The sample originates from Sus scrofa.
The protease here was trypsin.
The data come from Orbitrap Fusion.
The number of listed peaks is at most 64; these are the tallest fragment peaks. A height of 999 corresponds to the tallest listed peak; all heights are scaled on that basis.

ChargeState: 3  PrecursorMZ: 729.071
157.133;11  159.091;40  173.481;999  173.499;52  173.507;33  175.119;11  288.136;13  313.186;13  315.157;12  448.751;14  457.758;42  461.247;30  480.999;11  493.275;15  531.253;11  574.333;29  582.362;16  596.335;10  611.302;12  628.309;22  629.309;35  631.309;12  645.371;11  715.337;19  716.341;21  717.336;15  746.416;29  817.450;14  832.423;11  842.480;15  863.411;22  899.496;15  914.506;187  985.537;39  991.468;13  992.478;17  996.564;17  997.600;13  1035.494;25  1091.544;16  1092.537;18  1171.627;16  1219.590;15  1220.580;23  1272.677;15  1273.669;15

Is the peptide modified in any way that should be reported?
No reportable modification.

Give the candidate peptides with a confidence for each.
ALQSTISLVTWAPATALGTAGR (prob. 0.99)

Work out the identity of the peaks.
m/z 157.13: a2
m/z 159.09: imm. W
m/z 175.12: y1
m/z 313.19: b3
m/z 448.75: y10-H2O++
m/z 457.76: y10++
m/z 461.25: y5
m/z 493.28: y11++
m/z 574.33: y6
m/z 596.34: b6-H2O
m/z 645.37: y7
m/z 746.42: y8
m/z 817.45: y9
m/z 914.51: y10
m/z 985.54: y11
m/z 996.56: b10-H2O
m/z 1171.63: y12
m/z 1272.68: y13

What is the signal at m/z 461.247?
The signal at m/z 461.247 corresponds to y5, namely the last 5 residues (GTAGR), charge 1+.